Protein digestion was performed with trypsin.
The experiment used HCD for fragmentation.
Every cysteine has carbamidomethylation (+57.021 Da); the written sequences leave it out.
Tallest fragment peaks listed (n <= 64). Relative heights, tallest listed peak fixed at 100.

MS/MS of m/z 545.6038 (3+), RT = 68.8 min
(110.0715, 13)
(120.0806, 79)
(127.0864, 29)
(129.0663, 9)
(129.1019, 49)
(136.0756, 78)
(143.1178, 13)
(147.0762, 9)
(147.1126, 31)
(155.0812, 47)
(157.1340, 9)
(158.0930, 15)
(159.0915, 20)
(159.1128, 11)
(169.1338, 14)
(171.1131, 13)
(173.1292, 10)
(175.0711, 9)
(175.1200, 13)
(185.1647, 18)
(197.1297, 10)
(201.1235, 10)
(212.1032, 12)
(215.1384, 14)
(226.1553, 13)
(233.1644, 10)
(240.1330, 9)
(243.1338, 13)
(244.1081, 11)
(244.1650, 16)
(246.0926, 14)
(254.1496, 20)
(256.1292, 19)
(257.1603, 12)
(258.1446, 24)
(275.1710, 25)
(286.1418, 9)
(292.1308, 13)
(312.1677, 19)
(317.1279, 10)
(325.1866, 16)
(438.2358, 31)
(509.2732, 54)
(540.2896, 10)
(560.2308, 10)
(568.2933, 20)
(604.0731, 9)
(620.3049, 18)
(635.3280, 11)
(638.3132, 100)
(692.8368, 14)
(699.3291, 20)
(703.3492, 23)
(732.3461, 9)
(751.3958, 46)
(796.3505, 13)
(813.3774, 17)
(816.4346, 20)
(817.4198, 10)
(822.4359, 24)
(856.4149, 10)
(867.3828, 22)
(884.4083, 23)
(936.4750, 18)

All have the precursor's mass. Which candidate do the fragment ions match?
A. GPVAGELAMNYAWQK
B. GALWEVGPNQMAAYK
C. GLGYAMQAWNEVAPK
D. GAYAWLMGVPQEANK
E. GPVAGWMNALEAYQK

(E)
How many b and y ions match? 5 for A, 2 for B, 3 for C, 3 for D and 15 for E.

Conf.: very strong, 99%
Peaks accounted for: 127.0864 is a2 | 129.0663 is int. AG | 129.1019 is y1-H2O | 136.0756 is Imm-Y | 143.1178 is int. VA-CO | 147.1126 is y1 | 155.0812 is b2 | 159.0915 is Imm-W | 169.1338 is int. PV-CO | 171.1131 is int. VA | 197.1297 is int. PV | 215.1384 is int. LE-CO | 226.1553 is a3 | 243.1338 is int. LE | 244.1081 is int. GW | 246.0926 is int. MN | 254.1496 is b3 | 257.1603 is y2-H2O | 258.1446 is y2-NH3 | 275.1710 is y2 | 292.1308 is int. YQ | 317.1279 is int. MNA | 325.1866 is b4 | 438.2358 is y3 | 509.2732 is y4 | 540.2896 is a6 | 568.2933 is b6 | 620.3049 is y5-H2O | 638.3132 is y5 | 699.3291 is b7 | 732.3461 is y13-NH3++ | 751.3958 is y6 | 796.3505 is b8-NH3 | 813.3774 is b8 | 822.4359 is y7 | 856.4149 is a9 | 867.3828 is b9-NH3 | 884.4083 is b9 | 936.4750 is y8